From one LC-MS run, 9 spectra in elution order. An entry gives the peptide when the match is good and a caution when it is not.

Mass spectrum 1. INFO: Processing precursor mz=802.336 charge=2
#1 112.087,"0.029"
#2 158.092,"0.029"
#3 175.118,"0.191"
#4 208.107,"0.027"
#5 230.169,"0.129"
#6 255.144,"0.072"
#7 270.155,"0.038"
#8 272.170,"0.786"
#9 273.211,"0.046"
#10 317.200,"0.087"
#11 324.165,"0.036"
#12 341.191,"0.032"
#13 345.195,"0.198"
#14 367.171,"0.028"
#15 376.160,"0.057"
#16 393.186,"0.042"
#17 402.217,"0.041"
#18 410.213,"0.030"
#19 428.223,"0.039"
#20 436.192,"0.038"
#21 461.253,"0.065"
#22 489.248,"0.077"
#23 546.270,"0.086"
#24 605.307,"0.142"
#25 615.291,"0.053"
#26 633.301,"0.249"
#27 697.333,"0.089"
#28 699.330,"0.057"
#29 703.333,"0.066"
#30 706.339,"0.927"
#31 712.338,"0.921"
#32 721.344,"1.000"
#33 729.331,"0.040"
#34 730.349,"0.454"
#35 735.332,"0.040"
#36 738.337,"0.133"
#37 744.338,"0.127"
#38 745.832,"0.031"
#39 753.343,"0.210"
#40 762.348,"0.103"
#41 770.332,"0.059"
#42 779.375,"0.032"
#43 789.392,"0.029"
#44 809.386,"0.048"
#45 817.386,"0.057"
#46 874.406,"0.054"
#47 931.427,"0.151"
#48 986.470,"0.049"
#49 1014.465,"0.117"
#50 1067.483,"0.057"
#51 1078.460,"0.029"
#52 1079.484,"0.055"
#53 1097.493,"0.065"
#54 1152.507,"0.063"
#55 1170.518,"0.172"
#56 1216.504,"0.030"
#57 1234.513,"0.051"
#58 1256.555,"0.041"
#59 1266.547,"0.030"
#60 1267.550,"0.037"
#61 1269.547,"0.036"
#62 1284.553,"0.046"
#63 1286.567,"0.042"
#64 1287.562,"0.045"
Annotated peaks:
y1: 175.12
y2: 272.17
b1: 345.20
b2: 402.22
b3: 489.25
b4: 546.27
b5: 633.30
b6: 730.35
b7: 817.39
b8: 874.41
b9: 931.43
b10: 1078.46
y1-NH3: 158.09
y2-NH3: 255.14
y3-H3PO4: 341.19
y4-H3PO4: 428.22
b5-H2O: 615.29
b6-H2O: 712.34
b10-CH4SO: 1014.47
b12-H3PO4: 1234.51
a1: 317.20
a3: 461.25
a5: 605.31
a7: 789.39
prec-H3PO4^2+: 753.34
prec-CH4SO^2+: 770.33
imm. R-NH3: 112.09
tag ion: 230.17
Top hit: [+229.1629]-DGSGSPSGGM[+15.9949]SS[+79.9663]PR
Estimated confidence: 95%

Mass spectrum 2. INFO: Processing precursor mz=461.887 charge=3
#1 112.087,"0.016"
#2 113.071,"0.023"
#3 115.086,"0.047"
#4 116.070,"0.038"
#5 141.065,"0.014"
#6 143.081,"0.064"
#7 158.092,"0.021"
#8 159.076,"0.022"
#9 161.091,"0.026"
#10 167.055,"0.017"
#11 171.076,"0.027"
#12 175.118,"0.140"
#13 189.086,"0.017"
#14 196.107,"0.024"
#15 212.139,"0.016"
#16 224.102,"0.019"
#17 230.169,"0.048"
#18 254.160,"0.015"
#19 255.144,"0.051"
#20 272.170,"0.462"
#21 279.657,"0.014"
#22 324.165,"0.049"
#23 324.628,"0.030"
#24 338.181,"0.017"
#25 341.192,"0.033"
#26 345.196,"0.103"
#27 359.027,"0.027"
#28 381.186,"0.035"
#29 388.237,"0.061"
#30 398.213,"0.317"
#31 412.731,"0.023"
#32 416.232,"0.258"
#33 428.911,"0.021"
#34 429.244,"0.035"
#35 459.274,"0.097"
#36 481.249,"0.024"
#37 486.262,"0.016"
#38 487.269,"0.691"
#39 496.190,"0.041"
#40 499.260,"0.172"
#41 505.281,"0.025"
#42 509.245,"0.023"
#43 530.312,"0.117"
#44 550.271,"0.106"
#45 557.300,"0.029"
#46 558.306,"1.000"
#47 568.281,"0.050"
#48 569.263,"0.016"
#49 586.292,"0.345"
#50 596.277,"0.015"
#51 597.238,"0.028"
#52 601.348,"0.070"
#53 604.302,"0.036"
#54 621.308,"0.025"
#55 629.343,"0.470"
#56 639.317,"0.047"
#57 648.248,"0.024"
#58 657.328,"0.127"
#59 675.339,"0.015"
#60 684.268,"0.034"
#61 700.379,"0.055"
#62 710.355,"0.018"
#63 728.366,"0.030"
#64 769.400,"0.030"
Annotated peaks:
y1: 175.12
y2: 272.17
y4: 496.19
y5: 597.24
y6: 684.27
b1: 345.20
b2: 416.23
b3: 487.27
b4: 558.31
b5: 629.34
b6: 700.38
y1-NH3: 158.09
y2-H2O: 254.16
y2-NH3: 255.14
y3-H3PO4: 341.19
y4-H3PO4: 398.21
y5-H3PO4: 499.26
y6-H3PO4: 586.29
y7-H3PO4: 657.33
y8-H3PO4: 728.37
b7-H2O: 769.40
a2: 388.24
a3: 459.27
a4: 530.31
a5: 601.35
int AA-CO: 115.09
int AS-H2O: 141.07
int AA: 143.08
int AS: 159.08
int ST-CO: 161.09
int ST-H2O: 171.08
int ST: 189.09
imm. R-NH3: 112.09
tag ion: 230.17
Top hit: [+229.1629]-DAAAAASTGS[+79.9663]PR
Estimated confidence: 99%
Protein match: EF-hand domain-containing protein (CHLRE_09g401550v5, A0A2K3DCR9)

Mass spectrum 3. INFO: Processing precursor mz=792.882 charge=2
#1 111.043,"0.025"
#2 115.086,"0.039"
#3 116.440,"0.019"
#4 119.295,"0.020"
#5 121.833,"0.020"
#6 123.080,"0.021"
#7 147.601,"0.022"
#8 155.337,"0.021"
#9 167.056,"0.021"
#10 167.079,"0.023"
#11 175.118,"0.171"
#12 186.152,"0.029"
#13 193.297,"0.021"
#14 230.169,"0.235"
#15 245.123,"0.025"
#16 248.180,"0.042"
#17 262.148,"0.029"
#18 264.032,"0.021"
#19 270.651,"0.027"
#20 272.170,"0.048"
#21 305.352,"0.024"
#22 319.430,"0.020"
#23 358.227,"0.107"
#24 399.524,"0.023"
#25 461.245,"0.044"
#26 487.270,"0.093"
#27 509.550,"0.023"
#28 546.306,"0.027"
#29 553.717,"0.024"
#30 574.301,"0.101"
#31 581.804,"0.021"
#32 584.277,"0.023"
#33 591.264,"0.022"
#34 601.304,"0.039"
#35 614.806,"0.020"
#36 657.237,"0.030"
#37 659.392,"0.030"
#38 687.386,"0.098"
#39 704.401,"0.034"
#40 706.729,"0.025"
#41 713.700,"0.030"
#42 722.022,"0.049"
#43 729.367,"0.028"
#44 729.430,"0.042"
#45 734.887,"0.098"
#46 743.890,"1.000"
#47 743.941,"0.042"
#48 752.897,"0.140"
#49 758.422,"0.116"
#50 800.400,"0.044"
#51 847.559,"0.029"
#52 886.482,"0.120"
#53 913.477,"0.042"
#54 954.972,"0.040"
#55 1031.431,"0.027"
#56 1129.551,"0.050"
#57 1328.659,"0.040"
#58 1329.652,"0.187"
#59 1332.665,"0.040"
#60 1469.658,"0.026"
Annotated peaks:
y1: 175.12
y2: 262.15
y5: 461.25
b1: 358.23
b2: 487.27
b3: 574.30
b4: 687.39
b5: 758.42
b6: 886.48
y2-NH3: 245.12
y7-H3PO4: 601.30
y8-H3PO4: 729.37
y9-H3PO4: 800.40
y10-H3PO4: 913.48
y12-H3PO4: 1129.55
a3: 546.31
a4: 659.39
prec-H3PO4^2+: 743.89
tag ion: 230.17
Top hit: [+229.1629]-QESLAQAS[+79.9663]GAASR
Estimated confidence: 99%
Protein match: Uncharacterized protein (CHLRE_16g682850v5, A0A2K3CUY1)

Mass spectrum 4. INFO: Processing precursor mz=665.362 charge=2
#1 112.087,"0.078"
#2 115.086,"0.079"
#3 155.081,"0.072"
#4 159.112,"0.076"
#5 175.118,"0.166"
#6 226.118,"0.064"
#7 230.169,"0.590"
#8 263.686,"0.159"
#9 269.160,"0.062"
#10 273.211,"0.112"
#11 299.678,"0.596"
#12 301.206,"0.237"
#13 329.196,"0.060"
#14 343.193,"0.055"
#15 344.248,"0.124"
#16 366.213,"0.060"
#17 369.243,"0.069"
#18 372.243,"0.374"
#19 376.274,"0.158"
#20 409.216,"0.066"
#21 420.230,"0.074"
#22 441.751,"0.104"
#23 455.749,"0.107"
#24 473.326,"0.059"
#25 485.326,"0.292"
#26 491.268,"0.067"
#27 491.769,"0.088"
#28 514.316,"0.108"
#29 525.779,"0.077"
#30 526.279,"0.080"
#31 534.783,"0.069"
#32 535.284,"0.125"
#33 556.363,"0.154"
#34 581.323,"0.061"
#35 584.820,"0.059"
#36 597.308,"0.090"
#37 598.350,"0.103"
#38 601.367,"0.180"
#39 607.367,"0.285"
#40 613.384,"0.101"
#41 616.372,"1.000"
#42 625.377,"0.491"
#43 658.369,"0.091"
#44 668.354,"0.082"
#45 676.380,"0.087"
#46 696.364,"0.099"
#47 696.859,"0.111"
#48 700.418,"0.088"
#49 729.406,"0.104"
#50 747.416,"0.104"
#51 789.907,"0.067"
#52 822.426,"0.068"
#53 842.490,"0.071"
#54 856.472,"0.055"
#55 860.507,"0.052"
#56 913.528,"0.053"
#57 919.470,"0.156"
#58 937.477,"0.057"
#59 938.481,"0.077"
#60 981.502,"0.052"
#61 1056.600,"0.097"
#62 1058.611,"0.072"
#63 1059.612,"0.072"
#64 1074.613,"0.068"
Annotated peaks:
y1: 376.27
b1: 301.21
b2: 372.24
b3: 485.33
b4: 556.36
b5: 613.38
b6: 700.42
y5-H3PO4: 676.38
y6-H3PO4: 747.42
y7-H3PO4: 860.51
b8-H3PO4: 856.47
a1: 273.21
a2: 344.25
prec-H3PO4^2+: 616.37
tag ion: 230.17
Top hit: [+229.1629]-AALAGSSS[+79.9663]K[+229.1629]
Estimated confidence: 60%
Lower-ranked matches: [+229.1629]-AALAGSS[+79.9663]SK[+229.1629] (30%)
Protein match: Uncharacterized protein (CHLRE_16g679700v5, A0A2K3CV68)

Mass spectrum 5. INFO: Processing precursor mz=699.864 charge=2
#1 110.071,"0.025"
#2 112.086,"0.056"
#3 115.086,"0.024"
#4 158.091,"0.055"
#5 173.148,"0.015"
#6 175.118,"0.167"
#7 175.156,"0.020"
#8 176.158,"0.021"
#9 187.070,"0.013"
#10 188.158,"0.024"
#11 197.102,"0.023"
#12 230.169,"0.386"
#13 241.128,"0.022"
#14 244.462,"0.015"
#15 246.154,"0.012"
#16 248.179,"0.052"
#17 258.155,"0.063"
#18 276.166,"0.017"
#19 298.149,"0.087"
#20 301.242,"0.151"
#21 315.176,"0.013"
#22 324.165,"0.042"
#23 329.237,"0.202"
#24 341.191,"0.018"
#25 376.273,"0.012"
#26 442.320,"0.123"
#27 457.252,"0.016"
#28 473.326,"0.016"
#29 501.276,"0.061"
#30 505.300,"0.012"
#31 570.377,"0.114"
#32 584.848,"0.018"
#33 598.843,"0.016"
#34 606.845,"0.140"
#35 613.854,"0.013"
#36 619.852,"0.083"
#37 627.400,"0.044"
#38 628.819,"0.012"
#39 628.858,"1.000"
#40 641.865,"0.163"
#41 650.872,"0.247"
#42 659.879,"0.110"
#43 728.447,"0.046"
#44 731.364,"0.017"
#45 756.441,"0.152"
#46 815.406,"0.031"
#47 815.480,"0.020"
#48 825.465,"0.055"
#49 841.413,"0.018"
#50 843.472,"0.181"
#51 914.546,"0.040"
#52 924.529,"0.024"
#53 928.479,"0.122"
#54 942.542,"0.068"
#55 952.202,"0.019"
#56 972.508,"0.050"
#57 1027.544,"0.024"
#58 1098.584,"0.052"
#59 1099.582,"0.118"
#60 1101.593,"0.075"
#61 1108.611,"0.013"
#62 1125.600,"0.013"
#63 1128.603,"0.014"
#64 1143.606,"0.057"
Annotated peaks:
y1: 175.12
b1: 329.24
b2: 442.32
b3: 570.38
b4: 627.40
b5: 756.44
b6: 843.47
b7: 942.54
y1-NH3: 158.09
y2-H3PO4: 258.16
y7-H3PO4: 731.36
y9-H3PO4: 972.51
b6-H2O: 825.47
b7-H2O: 924.53
a1: 301.24
a5: 728.45
a6: 815.48
a7: 914.55
prec-H3PO4^2+: 650.87
imm. R-NH3: 112.09
tag ion: 230.17
Top hit: [+229.1629]-VLQGESVTT[+79.9663]R
Estimated confidence: 60%
Lower-ranked matches: [+229.1629]-VLQGESVT[+79.9663]TR (35%)
Protein match: Protein kinase domain-containing protein (CHLRE_17g739250v5, A0A2K3CRL8)

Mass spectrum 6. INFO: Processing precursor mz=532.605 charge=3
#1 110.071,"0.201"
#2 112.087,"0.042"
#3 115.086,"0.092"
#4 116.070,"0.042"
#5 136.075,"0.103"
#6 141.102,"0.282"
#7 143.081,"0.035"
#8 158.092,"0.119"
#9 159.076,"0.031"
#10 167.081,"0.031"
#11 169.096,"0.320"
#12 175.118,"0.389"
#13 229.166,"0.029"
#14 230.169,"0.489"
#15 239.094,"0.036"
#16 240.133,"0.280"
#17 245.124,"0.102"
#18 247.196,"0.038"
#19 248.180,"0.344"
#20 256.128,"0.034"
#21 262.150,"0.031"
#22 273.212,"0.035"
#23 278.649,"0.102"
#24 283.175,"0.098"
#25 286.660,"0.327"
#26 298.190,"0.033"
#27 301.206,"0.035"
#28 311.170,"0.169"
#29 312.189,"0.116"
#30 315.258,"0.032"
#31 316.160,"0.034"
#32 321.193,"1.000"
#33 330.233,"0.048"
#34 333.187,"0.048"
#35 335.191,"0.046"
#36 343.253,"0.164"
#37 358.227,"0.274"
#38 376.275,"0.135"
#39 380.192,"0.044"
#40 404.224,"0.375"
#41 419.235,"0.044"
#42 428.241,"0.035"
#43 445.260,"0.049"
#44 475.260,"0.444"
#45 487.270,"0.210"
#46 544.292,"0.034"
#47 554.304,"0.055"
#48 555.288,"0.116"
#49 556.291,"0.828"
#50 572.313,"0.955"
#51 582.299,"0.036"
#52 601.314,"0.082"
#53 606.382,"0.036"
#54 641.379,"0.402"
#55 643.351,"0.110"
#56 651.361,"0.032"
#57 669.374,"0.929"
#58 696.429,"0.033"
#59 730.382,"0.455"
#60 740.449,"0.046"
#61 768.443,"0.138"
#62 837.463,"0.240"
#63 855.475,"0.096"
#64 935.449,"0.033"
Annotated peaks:
y1: 175.12
y2: 262.15
y3: 333.19
y4: 404.22
y5: 475.26
y6: 572.31
y6^2+: 286.66
y7: 643.35
y8: 730.38
b1: 358.23
b2: 487.27
y1-NH3: 158.09
y2-NH3: 245.12
y3-NH3: 316.16
y6-H2O: 554.30
y6-NH3: 555.29
b3-H3PO4: 556.29
b4-H3PO4: 669.37
b5-H3PO4: 768.44
b6-H3PO4: 855.48
a1: 330.23
int AA-CO: 115.09
int AP-CO: 141.10
int AA: 143.08
int SA: 159.08
int AP: 169.10
int APA: 240.13
int SAP: 256.13
int APAA: 311.17
imm. R-NH3: 112.09
tag ion: 230.17
Top hit: [+229.1629]-QES[+79.9663]LVSAPAAASR
Estimated confidence: 99%
Protein match: Uncharacterized protein (CHLRE_16g682850v5, A0A2K3CUY1)

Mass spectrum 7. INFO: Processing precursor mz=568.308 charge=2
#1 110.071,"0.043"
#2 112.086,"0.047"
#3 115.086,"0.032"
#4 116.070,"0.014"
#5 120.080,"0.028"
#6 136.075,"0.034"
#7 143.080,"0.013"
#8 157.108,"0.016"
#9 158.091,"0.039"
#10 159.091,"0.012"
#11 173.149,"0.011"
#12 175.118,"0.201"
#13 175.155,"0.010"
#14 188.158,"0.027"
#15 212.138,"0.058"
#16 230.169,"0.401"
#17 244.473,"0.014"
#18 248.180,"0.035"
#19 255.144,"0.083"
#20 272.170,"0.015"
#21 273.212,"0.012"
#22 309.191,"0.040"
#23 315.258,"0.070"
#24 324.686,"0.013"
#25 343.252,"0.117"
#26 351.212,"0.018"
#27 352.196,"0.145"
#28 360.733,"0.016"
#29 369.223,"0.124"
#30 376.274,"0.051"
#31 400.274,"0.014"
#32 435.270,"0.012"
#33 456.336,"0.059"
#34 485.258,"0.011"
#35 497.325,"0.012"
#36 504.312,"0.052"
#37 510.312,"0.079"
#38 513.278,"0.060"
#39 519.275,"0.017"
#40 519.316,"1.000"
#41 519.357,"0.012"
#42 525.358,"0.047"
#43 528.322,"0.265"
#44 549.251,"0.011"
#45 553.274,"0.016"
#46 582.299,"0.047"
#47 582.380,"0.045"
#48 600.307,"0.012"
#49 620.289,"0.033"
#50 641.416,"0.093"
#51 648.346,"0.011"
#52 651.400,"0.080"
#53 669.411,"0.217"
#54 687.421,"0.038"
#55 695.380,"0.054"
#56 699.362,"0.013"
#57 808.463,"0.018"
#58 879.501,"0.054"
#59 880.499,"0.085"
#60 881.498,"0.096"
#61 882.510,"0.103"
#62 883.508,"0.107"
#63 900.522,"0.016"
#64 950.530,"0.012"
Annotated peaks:
y1: 175.12
y2: 272.17
y3: 369.22
y5: 513.28
b1: 343.25
b2: 456.34
y1-H2O: 157.11
y1-NH3: 158.09
y2-NH3: 255.14
y3-H2O: 351.21
y3-NH3: 352.20
y6-H3PO4: 582.30
y7-H3PO4: 695.38
b3-H3PO4: 525.36
b4-H3PO4: 582.38
b5-H3PO4: 669.41
a1: 315.26
prec-H3PO4^2+: 519.32
imm. R-NH3: 112.09
tag ion: 230.17
Top hit: [+229.1629]-LLS[+79.9663]GSPPR
Estimated confidence: 95%
Protein match: Uncharacterized protein (CHLRE_12g555378v5, A0A2K3D742)

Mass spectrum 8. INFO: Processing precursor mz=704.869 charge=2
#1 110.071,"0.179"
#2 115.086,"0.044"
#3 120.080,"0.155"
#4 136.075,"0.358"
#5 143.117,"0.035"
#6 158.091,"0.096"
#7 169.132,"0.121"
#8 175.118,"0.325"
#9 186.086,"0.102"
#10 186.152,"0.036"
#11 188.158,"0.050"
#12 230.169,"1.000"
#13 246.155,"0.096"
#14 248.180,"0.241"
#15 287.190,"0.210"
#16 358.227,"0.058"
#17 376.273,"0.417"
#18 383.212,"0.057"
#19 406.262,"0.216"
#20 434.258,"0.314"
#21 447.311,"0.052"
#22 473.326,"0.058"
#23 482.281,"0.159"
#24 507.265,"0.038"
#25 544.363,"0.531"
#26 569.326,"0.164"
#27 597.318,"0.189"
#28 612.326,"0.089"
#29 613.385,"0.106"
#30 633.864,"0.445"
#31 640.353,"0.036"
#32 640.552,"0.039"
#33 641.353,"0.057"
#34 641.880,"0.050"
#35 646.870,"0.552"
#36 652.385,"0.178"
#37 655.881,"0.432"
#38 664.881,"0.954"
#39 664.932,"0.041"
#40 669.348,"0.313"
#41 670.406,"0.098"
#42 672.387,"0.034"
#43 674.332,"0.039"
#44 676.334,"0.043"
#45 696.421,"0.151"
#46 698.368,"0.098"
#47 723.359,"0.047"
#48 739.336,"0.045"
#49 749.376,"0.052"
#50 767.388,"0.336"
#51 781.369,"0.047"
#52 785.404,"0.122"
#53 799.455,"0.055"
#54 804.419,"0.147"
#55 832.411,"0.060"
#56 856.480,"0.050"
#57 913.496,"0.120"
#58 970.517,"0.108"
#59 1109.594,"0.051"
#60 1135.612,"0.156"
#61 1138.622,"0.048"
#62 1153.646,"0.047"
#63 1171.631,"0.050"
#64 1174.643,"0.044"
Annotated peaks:
y1: 376.27
y2: 447.31
y3: 544.36
b1: 287.19
b2: 434.26
b3: 597.32
b4: 698.37
y4-H3PO4: 613.39
b5-H3PO4: 767.39
a2: 406.26
a3: 569.33
prec-H3PO4^2+: 655.88
imm. F: 120.08
imm. Y: 136.08
tag ion: 230.17
Top hit: [+229.1629]-GFYTS[+79.9663]PAK[+229.1629]
Estimated confidence: 98%
Protein match: Cilia-and flagella-associated protein 96 (CHLRE_03g146127v5, A8J2Y0)

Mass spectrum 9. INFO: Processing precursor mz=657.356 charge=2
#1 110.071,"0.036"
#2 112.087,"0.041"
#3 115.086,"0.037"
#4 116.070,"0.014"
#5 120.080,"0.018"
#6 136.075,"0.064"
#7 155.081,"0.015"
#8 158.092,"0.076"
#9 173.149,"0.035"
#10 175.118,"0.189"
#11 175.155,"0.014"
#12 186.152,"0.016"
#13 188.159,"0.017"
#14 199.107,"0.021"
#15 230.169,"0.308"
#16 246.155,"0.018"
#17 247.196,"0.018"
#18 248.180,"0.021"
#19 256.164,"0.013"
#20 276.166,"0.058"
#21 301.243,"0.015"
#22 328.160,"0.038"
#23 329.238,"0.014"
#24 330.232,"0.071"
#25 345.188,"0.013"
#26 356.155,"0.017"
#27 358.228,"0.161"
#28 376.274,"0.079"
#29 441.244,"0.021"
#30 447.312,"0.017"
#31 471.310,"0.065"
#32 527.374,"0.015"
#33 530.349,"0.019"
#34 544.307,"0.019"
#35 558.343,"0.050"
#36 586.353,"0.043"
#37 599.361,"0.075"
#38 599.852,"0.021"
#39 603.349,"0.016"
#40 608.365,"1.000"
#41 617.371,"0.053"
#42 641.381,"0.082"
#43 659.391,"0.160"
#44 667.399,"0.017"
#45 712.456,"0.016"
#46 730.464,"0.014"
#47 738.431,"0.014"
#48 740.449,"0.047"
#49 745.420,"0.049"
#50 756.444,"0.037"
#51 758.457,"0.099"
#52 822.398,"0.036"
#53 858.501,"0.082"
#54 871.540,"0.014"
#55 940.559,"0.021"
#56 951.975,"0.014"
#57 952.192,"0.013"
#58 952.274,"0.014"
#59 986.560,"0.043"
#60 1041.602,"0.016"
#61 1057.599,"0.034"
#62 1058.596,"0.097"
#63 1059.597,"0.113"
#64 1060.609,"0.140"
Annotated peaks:
y1: 175.12
y2: 276.17
y5^2+: 328.16
b1: 358.23
b2: 471.31
b3: 558.34
b4: 659.39
b5: 758.46
b6: 871.54
y1-NH3: 158.09
y3-H3PO4: 345.19
y7-H3PO4: 745.42
y8-H3PO4: 858.50
b4-H2O: 641.38
b5-H2O: 740.45
b7-H3PO4: 940.56
b8-H3PO4: 1041.60
a1: 330.23
a3: 530.35
a5: 730.46
prec-H3PO4^2+: 608.37
imm. R-NH3: 112.09
tag ion: 230.17
Top hit: [+229.1629]-QLSTVLS[+79.9663]TR
Estimated confidence: 98%
Protein match: Uncharacterized protein (CHLRE_01g019900v5, A0A2K3E5Z8)

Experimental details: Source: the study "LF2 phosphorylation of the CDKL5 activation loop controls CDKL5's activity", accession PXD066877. The material is from Chlamydomonas reinhardtii. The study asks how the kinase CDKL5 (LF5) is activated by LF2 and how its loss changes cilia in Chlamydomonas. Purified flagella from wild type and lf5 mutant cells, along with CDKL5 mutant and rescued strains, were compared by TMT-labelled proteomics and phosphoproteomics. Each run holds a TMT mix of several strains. Recorded for this sample: method: TMT 6-plex, Q Exactive Plus. The protein sample was treated with trypsin for digestion. The technique used to fragment the peptides was HCD.